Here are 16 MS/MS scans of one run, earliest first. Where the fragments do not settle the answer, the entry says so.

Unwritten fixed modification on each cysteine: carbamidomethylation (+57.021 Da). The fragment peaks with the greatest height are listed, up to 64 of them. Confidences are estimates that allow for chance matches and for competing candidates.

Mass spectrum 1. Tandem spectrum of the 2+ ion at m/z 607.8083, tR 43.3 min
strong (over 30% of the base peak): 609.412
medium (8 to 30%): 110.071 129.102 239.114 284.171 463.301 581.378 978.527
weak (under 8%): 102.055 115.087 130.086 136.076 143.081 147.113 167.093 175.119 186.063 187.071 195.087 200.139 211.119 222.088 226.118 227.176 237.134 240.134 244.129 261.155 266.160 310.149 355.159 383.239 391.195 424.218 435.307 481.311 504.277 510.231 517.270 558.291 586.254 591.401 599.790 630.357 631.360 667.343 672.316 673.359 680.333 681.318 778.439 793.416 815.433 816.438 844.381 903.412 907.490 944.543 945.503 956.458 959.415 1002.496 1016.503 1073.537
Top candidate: AAAGEGQIAAAER
Estimated probability: 0.90
Mods: none
Formula: C49H83N17O19
Share of listed intensity explained: 8%
Backbone bonds with an ion: 5 of 12
Peaks accounted for: 175.119 is y1; 517.270 is y5; 630.357 is y6; 815.433 is y8; 143.081 is b2; 680.333 is b8-H2O; 681.318 is b8-NH3; 115.087 is a2; 102.055 is Imm-E

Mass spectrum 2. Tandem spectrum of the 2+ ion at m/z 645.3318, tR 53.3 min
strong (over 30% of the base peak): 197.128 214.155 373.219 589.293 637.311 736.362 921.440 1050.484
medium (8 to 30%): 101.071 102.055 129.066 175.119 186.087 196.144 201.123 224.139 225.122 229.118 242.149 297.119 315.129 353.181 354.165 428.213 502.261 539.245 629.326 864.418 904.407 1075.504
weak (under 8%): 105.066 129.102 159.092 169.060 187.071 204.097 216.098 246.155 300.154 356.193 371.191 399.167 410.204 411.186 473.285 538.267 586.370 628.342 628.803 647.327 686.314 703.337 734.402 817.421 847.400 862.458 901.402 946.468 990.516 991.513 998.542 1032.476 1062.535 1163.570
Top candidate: VEAEQM(ox)IVQAR
Estimated probability: 0.80
Alternatives: VEAQEM(ox)IVQAR (confidence 0.10)
These differ by one swap of neighbours.
Peaks accounted for, assuming the first: 175.119 is y1; 246.155 is y2; 473.285 is y4; 586.370 is y5; 990.516 is y8; 229.118 is b2; 300.154 is b3; 411.186 is b4-H2O; 539.245 is b5-H2O; 201.123 is a2; 101.071 is Imm-Q; 102.055 is Imm-E; 991.513 is y8+i
Probably co-isolated: QIEGQFSEPTR (2+, m/z 646.32): 242.149 is b2; 371.191 is b3; 373.219 is y3; 428.213 is b4; 502.261 is y4; 589.293 is y5; 703.337 is b6; 736.362 is y6; 864.418 is y7; 921.440 is y8; 1050.484 is y9; 1163.570 is y10

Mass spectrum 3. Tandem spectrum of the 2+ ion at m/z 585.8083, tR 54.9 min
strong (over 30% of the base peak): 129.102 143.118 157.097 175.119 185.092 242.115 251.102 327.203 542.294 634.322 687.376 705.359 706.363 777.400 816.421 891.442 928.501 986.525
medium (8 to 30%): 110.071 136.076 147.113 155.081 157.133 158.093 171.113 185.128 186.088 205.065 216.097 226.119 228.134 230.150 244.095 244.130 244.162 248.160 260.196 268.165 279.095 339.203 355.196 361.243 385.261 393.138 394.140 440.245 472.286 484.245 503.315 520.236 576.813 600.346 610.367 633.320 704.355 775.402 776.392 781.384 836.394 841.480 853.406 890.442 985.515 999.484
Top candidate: SPGLESQSPIR
Estimated probability: 0.99
Mods: none
Formula: C49H83N15O18
Share of listed intensity explained: 37%
Backbone bonds with an ion: 9 of 10
Peaks accounted for: 175.119 is y1; 385.261 is y3; 472.286 is y4; 600.346 is y5; 687.376 is y6; 816.421 is y7; 986.525 is y9; 542.294 is y10(2+); 185.092 is b2; 242.115 is b3; 355.196 is b4; 484.245 is b5; 158.093 is y1-NH3; 157.097 is a2; 327.203 is a4; 268.165 is int. PGL
Probably co-isolated: DYNAALSEER (2+, m/z 584.27): 279.095 is b2; 393.138 is b3; 520.236 is y4; 633.320 is y5; 704.355 is y6

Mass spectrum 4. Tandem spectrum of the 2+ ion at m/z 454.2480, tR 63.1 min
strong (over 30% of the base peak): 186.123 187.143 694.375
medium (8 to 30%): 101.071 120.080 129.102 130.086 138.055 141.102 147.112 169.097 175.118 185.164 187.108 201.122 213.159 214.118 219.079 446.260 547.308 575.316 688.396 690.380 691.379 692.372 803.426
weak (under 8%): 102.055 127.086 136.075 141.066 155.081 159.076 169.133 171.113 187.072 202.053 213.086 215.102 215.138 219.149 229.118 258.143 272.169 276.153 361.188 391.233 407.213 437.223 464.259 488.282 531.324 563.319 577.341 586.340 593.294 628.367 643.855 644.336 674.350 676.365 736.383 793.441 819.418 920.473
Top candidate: NVFTGLEK
Estimated probability: 0.99
Mods: none
Formula: C41H66N10O13
Share of listed intensity explained: 47%
Backbone bonds with an ion: 6 of 7
Peaks accounted for: 147.112 is y1; 276.153 is y2; 446.260 is y4; 547.308 is y5; 694.375 is y6; 793.441 is y7; 214.118 is b2; 361.188 is b3; 129.102 is y1-H2O; 130.086 is y1-NH3; 258.143 is y2-H2O; 676.365 is y6-H2O; 186.123 is a2; 141.066 is int. TG-H2O; 159.076 is int. TG; 171.113 is int. GL; 102.055 is Imm-E; 120.080 is Imm-F

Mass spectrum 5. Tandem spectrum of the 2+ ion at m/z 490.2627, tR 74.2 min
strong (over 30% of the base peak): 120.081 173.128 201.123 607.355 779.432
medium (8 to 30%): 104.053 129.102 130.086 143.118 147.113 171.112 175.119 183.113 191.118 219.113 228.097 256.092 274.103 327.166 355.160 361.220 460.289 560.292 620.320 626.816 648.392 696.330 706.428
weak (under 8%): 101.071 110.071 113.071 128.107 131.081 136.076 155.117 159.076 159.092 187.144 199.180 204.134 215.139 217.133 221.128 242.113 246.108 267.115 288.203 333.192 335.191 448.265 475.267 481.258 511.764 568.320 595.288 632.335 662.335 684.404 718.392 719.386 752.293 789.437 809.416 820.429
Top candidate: DGTVFVSVR
Estimated probability: 0.99
Mods: none
Formula: C43H70N12O14
Share of listed intensity explained: 31%
Backbone bonds with an ion: 5 of 8
Peaks accounted for: 175.119 is y1; 361.220 is y3; 460.289 is y4; 607.355 is y5; 706.428 is y6; 274.103 is b3; 256.092 is b3-H2O; 355.160 is b4-H2O; 246.108 is a3; 481.258 is precursor-H2O(2+); 120.081 is Imm-F

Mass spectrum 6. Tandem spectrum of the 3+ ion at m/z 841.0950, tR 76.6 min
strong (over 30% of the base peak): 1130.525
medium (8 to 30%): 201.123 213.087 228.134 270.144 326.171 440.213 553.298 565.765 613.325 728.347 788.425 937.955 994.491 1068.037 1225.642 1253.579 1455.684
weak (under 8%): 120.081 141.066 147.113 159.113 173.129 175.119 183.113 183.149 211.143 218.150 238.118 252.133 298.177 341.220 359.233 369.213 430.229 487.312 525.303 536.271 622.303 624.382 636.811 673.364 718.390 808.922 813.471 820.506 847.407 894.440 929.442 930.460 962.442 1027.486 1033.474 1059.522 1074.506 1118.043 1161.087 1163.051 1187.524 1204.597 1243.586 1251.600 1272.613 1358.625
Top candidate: LSSVFLSNTNHEEDQPVHLQVK
Estimated probability: 0.90
Mods: none
Formula: C110H173N31O37
Share of listed intensity explained: 26%
Backbone bonds with an ion: 10 of 21
Peaks accounted for: 147.113 is y1; 624.382 is y5; 820.506 is y7; 894.440 is y15(2+); 937.955 is y16(2+); 994.491 is y17(2+); 1068.037 is y18(2+); 1161.087 is y20(2+); 1204.597 is y21(2+); 201.123 is b2; 1074.506 is b19(2+); 929.442 is y16-NH3(2+); 1059.522 is y18-NH3(2+); 183.113 is b2-H2O; 270.144 is b3-H2O; 369.213 is b4-H2O; 173.129 is a2; 341.220 is int. LQV; 440.213 is int. DQPV; 120.081 is Imm-F

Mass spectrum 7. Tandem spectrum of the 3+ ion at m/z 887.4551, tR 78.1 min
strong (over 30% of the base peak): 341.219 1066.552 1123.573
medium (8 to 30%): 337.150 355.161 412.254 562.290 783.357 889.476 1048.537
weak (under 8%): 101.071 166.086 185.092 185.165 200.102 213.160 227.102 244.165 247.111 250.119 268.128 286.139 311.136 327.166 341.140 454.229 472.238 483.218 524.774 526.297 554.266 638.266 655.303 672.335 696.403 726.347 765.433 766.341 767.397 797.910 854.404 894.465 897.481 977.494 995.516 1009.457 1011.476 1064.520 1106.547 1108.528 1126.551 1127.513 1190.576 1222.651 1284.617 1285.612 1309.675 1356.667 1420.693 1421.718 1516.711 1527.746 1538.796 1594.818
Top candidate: VIQAPQGAETAPSTSVPENSGLGQPPK
Estimated probability: 0.99
Mods: none
Formula: C114H186N32O41
Share of listed intensity explained: 67%
Backbone bonds with an ion: 14 of 26
Peaks accounted for: 244.165 is y2; 526.297 is y5; 696.403 is y7; 897.481 is y9; 1123.573 is y11; 562.290 is y11(2+); 1222.651 is y12; 1309.675 is y13; 1594.818 is y16; 797.910 is y16(2+); 213.160 is b2; 341.219 is b3; 412.254 is b4; 765.433 is b8; 894.465 is b9; 995.516 is b10; 1066.552 is b11; 1106.547 is y11-NH3; 977.494 is b10-H2O; 1048.537 is b11-H2O; 1420.693 is b15-H2O; 185.165 is a2; 185.092 is int. PS; 200.102 is int. QA; 227.102 is int. PE; 268.128 is int. PST-H2O; 286.139 is int. PST; 472.238 is int. PSTSV; 483.218 is int. PQGAE; 101.071 is Imm-Q

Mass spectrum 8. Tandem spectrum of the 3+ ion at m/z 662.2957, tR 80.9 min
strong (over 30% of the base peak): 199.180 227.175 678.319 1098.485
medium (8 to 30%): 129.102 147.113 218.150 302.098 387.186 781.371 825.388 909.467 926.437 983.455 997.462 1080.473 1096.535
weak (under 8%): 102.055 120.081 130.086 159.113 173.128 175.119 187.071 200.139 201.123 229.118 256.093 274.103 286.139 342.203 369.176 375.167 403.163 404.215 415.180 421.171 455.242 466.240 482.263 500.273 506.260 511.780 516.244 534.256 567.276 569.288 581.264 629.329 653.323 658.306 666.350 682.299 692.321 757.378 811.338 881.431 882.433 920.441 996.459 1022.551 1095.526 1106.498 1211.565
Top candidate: SVQDEQITCLECGGNFK
Estimated probability: 0.60
Peaks accounted for: 147.113 is y1; 682.299 is y6; 811.338 is y7; 129.102 is y1-H2O; 130.086 is y1-NH3; 159.113 is a2; 102.055 is Imm-E; 120.081 is Imm-F
Probably co-isolated: LIDGTFPDYQR (2+, m/z 662.83): 175.119 is y1; 227.175 is b2; 342.203 is b3; 466.240 is y3; 500.273 is b5; 581.264 is y4; 678.319 is y5; 825.388 is y6; 926.437 is y7; 983.455 is y8; 1098.485 is y9; 1211.565 is y10

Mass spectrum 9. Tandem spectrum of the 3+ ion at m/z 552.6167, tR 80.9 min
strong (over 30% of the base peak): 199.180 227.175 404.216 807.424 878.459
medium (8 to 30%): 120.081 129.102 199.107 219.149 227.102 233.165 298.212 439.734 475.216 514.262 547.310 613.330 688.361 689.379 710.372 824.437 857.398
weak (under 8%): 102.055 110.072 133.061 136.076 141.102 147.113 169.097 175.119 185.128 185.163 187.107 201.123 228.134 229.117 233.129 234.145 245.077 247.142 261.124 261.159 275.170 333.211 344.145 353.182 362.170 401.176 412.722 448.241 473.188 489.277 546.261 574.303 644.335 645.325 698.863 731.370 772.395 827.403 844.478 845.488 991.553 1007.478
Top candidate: VFDVEELPTHGGSLR
Estimated probability: 0.90
Mods: none
Formula: C73H114N20O24
Share of listed intensity explained: 12%
Backbone bonds with an ion: 5 of 14
Peaks accounted for: 175.119 is y1; 489.277 is y5; 824.437 is y8; 412.722 is y8(2+); 247.142 is b2; 362.170 is b3; 219.149 is a2; 344.145 is int. DVE; 473.188 is int. DVEE; 102.055 is Imm-E; 110.072 is Imm-H; 120.081 is Imm-F
Probably co-isolated: LLAPYVDVSK (2+, m/z 552.82): 147.113 is y1; 227.175 is b2; 234.145 is y2; 298.212 is b3; 333.211 is y3; 448.241 is y4; 547.310 is y5; 710.372 is y6; 807.424 is y7; 878.459 is y8

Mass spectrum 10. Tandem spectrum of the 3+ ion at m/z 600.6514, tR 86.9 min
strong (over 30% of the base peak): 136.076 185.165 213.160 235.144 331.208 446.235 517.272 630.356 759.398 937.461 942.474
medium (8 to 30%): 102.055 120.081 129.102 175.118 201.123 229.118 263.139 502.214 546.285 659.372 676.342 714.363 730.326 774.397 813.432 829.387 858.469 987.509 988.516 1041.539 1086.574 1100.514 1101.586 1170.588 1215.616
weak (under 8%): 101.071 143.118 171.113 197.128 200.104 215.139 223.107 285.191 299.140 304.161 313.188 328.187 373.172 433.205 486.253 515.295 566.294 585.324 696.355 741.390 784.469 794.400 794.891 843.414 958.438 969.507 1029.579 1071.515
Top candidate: VIDEKEVEVEIADGVR
Estimated probability: 0.99
Mods: none
Formula: C77H130N20O29
Share of listed intensity explained: 63%
Backbone bonds with an ion: 12 of 15
Peaks accounted for: 175.118 is y1; 331.208 is y3; 446.235 is y4; 517.272 is y5; 630.356 is y6; 759.398 is y7; 858.469 is y8; 987.509 is y9; 1086.574 is y10; 1215.616 is y11; 794.400 is y14(2+); 213.160 is b2; 328.187 is b3; 585.324 is b5; 714.363 is b6; 813.432 is b7; 942.474 is b8; 1041.539 is b9; 1170.588 is b10; 741.390 is y7-H2O; 969.507 is y9-H2O; 696.355 is b6-H2O; 185.165 is a2; 201.123 is int. ID-CO; 229.118 is int. ID; 373.172 is int. DEK; 486.253 is int. IDEK; 502.214 is int. DEKE; 102.055 is Imm-E; 988.516 is y9+i
Probably co-isolated: VYYDLLEER (2+, m/z 600.30): 263.139 is b2; 304.161 is y2; 433.205 is y3; 546.285 is y4; 659.372 is y5; 774.397 is y6; 937.461 is y7

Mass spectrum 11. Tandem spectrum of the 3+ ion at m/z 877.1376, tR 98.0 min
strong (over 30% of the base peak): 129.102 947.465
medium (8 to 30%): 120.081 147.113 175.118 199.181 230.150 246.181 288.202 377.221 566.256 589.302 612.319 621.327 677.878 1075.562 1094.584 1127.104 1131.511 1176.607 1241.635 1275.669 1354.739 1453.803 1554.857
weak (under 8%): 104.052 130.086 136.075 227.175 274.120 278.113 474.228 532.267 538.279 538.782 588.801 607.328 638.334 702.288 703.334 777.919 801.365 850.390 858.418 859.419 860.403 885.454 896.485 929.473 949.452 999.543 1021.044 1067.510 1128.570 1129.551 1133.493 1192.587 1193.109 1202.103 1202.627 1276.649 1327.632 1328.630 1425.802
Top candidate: LLTGERPEPTFLVTKPFNPDMVK
Estimated probability: 0.99
Mods: none
Formula: C121H193N29O34S
Share of listed intensity explained: 73%
Backbone bonds with an ion: 13 of 22
Peaks accounted for: 147.113 is y1; 246.181 is y2; 377.221 is y3; 589.302 is y5; 703.334 is y6; 947.465 is y8; 474.228 is y8(2+); 1075.562 is y9; 538.279 is y9(2+); 1176.607 is y10; 588.801 is y10(2+); 1275.669 is y11; 638.334 is y11(2+); 1202.103 is y21(2+); 227.175 is b2; 896.485 is b8; 1094.584 is b10; 1241.635 is b11; 621.327 is b11(2+); 1354.739 is b12; 677.878 is b12(2+); 1453.803 is b13; 1554.857 is b14; 777.919 is b14(2+); 1021.044 is b18(2+); 1127.104 is b20(2+); 129.102 is y1-H2O; 130.086 is y1-NH3; 929.473 is y8-H2O; 1193.109 is y21-H2O(2+); 538.782 is b10-H2O(2+); 612.319 is b11-H2O(2+); 199.181 is a2; 1425.802 is a13; 230.150 is int. TK; 702.288 is int. PFNPDM; 104.052 is Imm-M; 120.081 is Imm-F

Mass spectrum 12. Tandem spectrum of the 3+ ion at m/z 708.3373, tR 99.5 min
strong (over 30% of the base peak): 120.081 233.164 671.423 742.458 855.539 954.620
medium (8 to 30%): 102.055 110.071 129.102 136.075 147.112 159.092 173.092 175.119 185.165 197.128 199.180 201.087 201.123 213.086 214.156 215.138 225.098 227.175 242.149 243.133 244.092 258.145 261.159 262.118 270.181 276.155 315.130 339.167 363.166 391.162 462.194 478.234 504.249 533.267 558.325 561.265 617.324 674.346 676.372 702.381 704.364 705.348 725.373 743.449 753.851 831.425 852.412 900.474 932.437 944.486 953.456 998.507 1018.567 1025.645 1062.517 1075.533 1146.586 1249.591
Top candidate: FLENLGSWNPM(ox)LAKDDEK
Estimated probability: 0.90
Mods: oxidation on M11
Formula: C94H143N23O31S
Share of listed intensity explained: 29%
Backbone bonds with an ion: 8 of 17
Peaks accounted for: 147.112 is y1; 276.155 is y2; 705.348 is y6; 1062.517 is y9; 753.851 is y13(2+); 261.159 is b2; 504.249 is b4; 617.324 is b5; 674.346 is b6; 129.102 is y1-H2O; 258.145 is y2-H2O; 233.164 is a2; 102.055 is Imm-E; 120.081 is Imm-F; 159.092 is Imm-W

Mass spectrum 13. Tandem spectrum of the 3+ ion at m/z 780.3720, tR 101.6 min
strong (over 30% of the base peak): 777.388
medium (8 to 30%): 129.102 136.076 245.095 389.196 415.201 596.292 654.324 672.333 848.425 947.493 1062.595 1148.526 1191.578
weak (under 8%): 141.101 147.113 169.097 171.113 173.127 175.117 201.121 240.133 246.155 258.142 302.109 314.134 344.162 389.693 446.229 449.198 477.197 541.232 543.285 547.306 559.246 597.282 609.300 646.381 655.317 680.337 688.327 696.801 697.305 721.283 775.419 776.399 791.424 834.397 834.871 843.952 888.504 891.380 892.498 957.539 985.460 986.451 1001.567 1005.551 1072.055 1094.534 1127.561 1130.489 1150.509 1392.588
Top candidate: EKWDLPTDYPM(ox)VAPAYAEAR
Estimated probability: 0.99
Mods: oxidation on M11
Formula: C106H155N25O33S
Share of listed intensity explained: 73%
Backbone bonds with an ion: 14 of 19
Peaks accounted for: 175.117 is y1; 246.155 is y2; 446.229 is y4; 609.300 is y5; 680.337 is y6; 777.388 is y7; 389.196 is y7(2+); 848.425 is y8; 947.493 is y9; 1094.534 is y10; 1191.578 is y11; 596.292 is y11(2+); 834.397 is y15(2+); 258.142 is b2; 559.246 is b4; 672.333 is b5; 985.460 is b8; 1148.526 is b9; 1392.588 is b11; 696.801 is b11(2+); 240.133 is b2-H2O; 541.232 is b4-H2O; 654.324 is b5-H2O; 655.317 is b5-NH3; 141.101 is int. AP-CO; 169.097 is int. AP; 171.113 is int. VA; 245.095 is int. PM(ox); 314.134 is int. PTD; 344.162 is int. PM(ox)V; 415.201 is int. PM(ox)VA; 477.197 is int. PTDY; 721.283 is int. PTDYPM(ox); 136.076 is Imm-Y; 697.305 is b11(2+)+i

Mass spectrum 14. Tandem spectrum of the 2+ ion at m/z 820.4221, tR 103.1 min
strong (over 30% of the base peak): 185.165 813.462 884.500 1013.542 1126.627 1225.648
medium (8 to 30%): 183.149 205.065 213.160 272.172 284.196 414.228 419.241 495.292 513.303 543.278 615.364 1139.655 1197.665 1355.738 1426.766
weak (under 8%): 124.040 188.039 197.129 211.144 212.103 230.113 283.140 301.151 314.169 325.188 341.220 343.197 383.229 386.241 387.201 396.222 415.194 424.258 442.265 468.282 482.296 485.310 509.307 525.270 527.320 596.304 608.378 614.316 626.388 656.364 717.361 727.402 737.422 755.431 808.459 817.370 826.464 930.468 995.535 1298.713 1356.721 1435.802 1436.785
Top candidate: GM(ox)PIPVVITYYQDK
Estimated probability: 0.90
Mods: oxidation on M2
Formula: C76H118N16O22S
Share of listed intensity explained: 8%
Backbone bonds with an ion: 4 of 13
Peaks accounted for: 817.370 is y6; 930.468 is y7; 1225.648 is y10; 1435.802 is y12; 205.065 is b2; 415.194 is b4
Probably co-isolated: LVAGTALEAPTPVFPR (2+, m/z 819.96): 213.160 is b2; 272.172 is y2; 284.196 is b3; 341.220 is b4; 419.241 is y3; 442.265 is b5; 513.303 is b6; 615.364 is y5; 626.388 is b7; 755.431 is b8; 813.462 is y7; 826.464 is b9; 884.500 is y8; 1013.542 is y9; 1126.627 is y10; 1197.665 is y11; 1298.713 is y12; 1355.738 is y13; 1426.766 is y14

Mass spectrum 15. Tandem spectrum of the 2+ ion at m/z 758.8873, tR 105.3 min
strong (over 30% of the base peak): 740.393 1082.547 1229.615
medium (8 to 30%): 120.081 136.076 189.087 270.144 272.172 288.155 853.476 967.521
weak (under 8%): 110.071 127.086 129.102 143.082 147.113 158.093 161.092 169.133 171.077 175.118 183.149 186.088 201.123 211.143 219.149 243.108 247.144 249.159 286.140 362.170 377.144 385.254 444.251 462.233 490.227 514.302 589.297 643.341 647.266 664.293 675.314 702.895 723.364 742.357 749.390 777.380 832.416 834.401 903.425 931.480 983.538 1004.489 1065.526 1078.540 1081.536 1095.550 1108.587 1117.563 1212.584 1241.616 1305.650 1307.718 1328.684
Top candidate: STVFDNLPEELPR
Estimated probability: 0.99
Mods: none
Formula: C67H105N17O23
Share of listed intensity explained: 79%
Backbone bonds with an ion: 11 of 12
Peaks accounted for: 175.118 is y1; 272.172 is y2; 385.254 is y3; 514.302 is y4; 643.341 is y5; 740.393 is y6; 853.476 is y7; 967.521 is y8; 1082.547 is y9; 1229.615 is y10; 1328.684 is y11; 189.087 is b2; 288.155 is b3; 664.293 is b6; 777.380 is b7; 158.093 is y1-NH3; 723.364 is y6-NH3; 1065.526 is y9-NH3; 1212.584 is y10-NH3; 171.077 is b2-H2O; 270.144 is b3-H2O; 647.266 is b6-NH3; 161.092 is a2; 183.149 is int. LP-CO; 201.123 is int. TV; 211.143 is int. LP; 219.149 is int. VF-CO; 247.144 is int. VF; 362.170 is int. VFD; 377.144 is int. FDN; 490.227 is int. FDNL; 120.081 is Imm-F

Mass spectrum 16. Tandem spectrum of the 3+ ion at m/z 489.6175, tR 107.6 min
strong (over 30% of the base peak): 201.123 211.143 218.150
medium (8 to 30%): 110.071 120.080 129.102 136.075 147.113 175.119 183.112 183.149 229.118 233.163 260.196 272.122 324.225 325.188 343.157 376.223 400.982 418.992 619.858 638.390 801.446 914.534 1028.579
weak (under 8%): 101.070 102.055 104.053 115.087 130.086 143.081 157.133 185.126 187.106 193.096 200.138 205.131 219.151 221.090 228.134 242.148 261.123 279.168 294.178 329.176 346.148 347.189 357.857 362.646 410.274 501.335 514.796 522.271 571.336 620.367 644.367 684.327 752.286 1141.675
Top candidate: DLPLNLYHIQLK
Estimated probability: 0.99
Mods: none
Formula: C69H111N17O18
Share of listed intensity explained: 43%
Backbone bonds with an ion: 9 of 11
Peaks accounted for: 147.113 is y1; 260.196 is y2; 501.335 is y4; 638.390 is y5; 801.446 is y6; 914.534 is y7; 1028.579 is y8; 514.796 is y8(2+); 1141.675 is y9; 571.336 is y9(2+); 619.858 is y10(2+); 229.118 is b2; 129.102 is y1-H2O; 130.086 is y1-NH3; 201.123 is a2; 324.225 is int. LPL; 101.070 is Imm-Q; 110.071 is Imm-H; 136.075 is Imm-Y

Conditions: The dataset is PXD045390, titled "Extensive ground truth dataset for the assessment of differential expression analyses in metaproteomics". FASP (pure cultures, matrix 1) or S-Trap (matrices 2, 3) lysis and tryptic digestion, C18 desalting; peptides mixed at defined ratios; 1 µg on 75 cm C18 nanoLC, 140 min gradient, Orbitrap Exploris 480 DDA top15. The proteins had been digested by trypsin. Data were collected with HCD fragmentation on Orbitrap Exploris 480.